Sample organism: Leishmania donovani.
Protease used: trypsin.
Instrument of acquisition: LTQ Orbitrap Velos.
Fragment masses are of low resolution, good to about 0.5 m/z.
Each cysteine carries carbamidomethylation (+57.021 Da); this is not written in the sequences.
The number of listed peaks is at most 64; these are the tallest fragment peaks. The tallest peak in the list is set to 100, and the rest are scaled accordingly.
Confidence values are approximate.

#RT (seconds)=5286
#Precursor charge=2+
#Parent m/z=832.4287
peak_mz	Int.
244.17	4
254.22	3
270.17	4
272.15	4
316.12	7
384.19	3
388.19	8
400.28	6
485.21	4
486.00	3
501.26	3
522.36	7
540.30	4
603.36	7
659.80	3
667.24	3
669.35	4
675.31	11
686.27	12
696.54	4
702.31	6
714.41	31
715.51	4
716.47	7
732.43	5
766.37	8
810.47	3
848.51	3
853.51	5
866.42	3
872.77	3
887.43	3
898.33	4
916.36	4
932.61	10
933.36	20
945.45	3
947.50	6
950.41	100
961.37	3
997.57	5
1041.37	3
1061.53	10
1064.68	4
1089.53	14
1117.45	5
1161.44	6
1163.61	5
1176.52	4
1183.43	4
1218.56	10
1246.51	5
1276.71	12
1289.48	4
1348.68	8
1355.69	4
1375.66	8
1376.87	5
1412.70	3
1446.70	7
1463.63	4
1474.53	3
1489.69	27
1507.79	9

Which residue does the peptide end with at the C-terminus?
The residue is arginine (R).

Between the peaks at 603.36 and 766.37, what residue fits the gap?
The step is 163.01; tyrosine (Y) has residue mass 163.06 and matches it.

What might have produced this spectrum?
SLDIERPSYTNVNR
Confidence in the match: confident
Competing matches: none

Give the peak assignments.
272.15 y2-NH3 | 316.12 b3 | 388.19 y3 | 485.21 y4-NH3 | 540.30 b5-H2O | 603.36 y5 | 675.31 y11(2+) | 686.27 a6 | 714.41 b6 | 715.51 b6 isotope | 732.43 y12(2+) | 766.37 y6 | 853.51 y7 | 898.33 b8 | 933.36 y8-NH3 | 950.41 y8 | 1061.53 b9 | 1089.53 y9-NH3 | 1218.56 y10-NH3 | 1276.71 b11 | 1348.68 y11 | 1375.66 b12 | 1446.70 y12-NH3 | 1463.63 y12 | 1489.69 b13

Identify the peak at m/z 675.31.
Assignment for m/z 675.31: y11(2+), i.e. the last 11 residues (IERPSYTNVNR), charge 2+.

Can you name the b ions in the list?
b3, b6, b8, b9, b11, b12 and b13.

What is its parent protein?
Tubulin alpha chain (CGC21_33110, A0A504X7U4), residues 3229 to 3242; it is shared, with other genes numbering 4.